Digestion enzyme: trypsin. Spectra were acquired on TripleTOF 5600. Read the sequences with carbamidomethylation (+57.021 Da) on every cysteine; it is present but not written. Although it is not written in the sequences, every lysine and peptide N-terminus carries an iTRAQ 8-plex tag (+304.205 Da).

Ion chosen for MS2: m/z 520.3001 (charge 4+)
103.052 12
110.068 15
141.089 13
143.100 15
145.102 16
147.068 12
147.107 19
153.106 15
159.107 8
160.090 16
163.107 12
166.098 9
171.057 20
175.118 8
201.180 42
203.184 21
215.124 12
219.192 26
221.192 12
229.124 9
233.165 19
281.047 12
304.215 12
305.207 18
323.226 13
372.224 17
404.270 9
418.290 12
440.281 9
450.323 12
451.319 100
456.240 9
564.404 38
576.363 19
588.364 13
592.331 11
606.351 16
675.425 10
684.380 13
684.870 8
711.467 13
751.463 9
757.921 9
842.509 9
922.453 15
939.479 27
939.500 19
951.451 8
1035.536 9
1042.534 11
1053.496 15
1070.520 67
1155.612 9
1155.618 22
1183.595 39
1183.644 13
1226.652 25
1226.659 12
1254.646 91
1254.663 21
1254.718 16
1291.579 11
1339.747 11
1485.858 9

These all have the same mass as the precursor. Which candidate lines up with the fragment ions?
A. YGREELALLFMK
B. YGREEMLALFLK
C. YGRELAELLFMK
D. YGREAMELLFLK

B, sequence YGREEMLALFLK. The b and y ions that match come to 3 for A, 8 for B, 2 for C and 5 for D.

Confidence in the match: 0.99
Marked peaks: y1 451.319 | b8 1254.646 | b6 1070.520 | b7 1183.595 | y2 564.404 | b5 939.479 | a8 1226.652 | b5-NH3 922.453 | b6-NH3 1053.496 | y3 711.467 | b9++ 684.380 | a6 1042.534 | a1 440.281 | y4-NH3++ 404.270 | a7 1155.612